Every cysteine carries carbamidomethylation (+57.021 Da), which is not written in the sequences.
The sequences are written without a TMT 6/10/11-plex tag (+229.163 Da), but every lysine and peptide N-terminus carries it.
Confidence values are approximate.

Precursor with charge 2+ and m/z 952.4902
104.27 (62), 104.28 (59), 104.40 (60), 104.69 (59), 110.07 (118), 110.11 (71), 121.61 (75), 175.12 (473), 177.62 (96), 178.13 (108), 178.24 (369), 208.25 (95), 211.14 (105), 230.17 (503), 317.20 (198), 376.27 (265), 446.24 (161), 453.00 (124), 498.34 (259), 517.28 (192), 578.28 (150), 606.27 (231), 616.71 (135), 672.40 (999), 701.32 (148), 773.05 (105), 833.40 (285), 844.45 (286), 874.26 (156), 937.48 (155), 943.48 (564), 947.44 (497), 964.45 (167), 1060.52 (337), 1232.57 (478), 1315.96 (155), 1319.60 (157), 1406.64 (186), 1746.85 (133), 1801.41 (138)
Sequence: SECLNNIGDSSPLIR
Reliability: almost certain
Next best: nothing close
Calculated monoisotopic mass: 1902.9672 Da; Mass error: -0.7 ppm; Intensity explained: 66%; Backbone bonds with an ion: 10 of 14; Protein match: Importin N-terminal domain-containing protein (TNPO1, A0ABI7YDY2); Species: Felis catus; Neutral mass: 1902.966 Da
Labelled peaks:
175.12: y1+
211.14: internal-PL
230.17: cleaved tag
317.20: b1+
446.24: b2+
498.34: y4+
578.28: a3+
606.27: b3+
672.40: y6+
833.40: b5+
844.45: y8+
943.48: prec-H2O++
947.44: b6+
1060.52: b7+
1232.57: b9+
1319.60: b10+
1406.64: b11+

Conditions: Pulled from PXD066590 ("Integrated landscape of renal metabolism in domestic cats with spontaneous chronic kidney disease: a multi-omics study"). Taxon: Felis catus. Experimental condition: material: kidney cortex. Protease used: trypsin. Instrument of acquisition: Orbitrap Fusion Lumos.